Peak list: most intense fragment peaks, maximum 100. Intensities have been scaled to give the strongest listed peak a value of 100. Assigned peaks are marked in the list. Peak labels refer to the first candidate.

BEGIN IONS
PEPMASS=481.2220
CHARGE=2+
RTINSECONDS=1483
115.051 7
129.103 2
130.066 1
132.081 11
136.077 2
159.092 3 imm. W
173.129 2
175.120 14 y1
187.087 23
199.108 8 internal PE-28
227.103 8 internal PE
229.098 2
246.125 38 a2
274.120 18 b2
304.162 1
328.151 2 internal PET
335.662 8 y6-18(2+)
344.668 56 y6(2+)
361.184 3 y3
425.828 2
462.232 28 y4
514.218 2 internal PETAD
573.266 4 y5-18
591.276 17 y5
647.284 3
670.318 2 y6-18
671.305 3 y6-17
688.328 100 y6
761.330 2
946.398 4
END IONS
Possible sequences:
1) SWPETADR - near certain
Elemental formula: C41H60N12O15; Precursor mass error: -0.7 ppm; Backbone bonds with an ion: 5 of 7; Source protein: Ligand-gated cation channel ZACN (ZACN, Q401N2); Residues: 361-368; Taxon: Homo sapiens; Residues the ladder does not order: S1-W2, A6-D7

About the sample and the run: The sample derives from Homo sapiens. The peptides result from digestion with trypsin. Note that fragmentation was by HCD.